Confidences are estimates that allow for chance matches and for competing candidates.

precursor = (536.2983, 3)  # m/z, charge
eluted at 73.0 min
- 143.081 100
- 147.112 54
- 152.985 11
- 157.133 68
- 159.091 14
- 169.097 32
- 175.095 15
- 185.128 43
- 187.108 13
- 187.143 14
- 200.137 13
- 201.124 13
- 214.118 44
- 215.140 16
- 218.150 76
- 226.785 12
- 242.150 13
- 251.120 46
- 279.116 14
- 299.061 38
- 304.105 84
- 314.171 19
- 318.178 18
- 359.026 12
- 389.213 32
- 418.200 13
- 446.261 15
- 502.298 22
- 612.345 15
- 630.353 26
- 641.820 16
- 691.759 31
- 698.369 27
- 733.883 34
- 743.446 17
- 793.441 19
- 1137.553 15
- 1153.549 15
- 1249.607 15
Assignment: VSITSFTQLQLAGNK (prob. 99%)
Calculated mass: 1605.8726 Da | Precursor mass error: +0.3 ppm | Matched intensity: 20% | Protein: FRAS1-related extracellular matrix protein 2 (FREM2, F1MFH3) | Species: Bos taurus | Observed mass: 1605.873 Da | Stretches of unproven order: V1-S2, I3-Q8, G13-N14
Ions assigned:
y1 147.112
y3 318.178
y4 389.213
y5 502.298
y6 630.353
y7 743.446
b2 187.108
b2-H2O 169.097

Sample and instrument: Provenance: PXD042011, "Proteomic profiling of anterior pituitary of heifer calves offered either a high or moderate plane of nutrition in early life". The material is from Bos taurus. Experimental condition: material: anterior pituitary; time: 21 weeks of age. Cleavage enzyme: trypsin. Tandem mass spectra were obtained on Q Exactive HF by means of HCD fragmentation.